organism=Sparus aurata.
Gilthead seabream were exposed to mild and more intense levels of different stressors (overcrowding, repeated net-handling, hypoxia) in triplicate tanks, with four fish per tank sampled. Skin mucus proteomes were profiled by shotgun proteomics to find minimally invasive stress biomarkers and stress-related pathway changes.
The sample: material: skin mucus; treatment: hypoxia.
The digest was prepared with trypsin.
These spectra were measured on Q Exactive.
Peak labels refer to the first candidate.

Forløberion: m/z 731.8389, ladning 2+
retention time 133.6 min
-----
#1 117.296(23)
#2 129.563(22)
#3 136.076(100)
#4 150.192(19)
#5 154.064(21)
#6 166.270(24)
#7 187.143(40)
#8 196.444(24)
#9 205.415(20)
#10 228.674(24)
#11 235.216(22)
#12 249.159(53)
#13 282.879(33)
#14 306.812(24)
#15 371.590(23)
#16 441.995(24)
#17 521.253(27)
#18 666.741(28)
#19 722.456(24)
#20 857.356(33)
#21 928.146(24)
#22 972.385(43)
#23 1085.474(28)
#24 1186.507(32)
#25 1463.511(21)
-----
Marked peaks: 136.076 [immonium Y] | 249.159 [a2] | 857.356 [y7] | 972.385 [y8] | 1085.474 [y9] | 1186.507 [y10]
Likeliest peptide: YLTLDSMDAMFR 90%
Backbone bonds with an ion: 4 of 11 | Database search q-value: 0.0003 | Organism: Sparus aurata | Precursor neutral mass: 1461.663 Da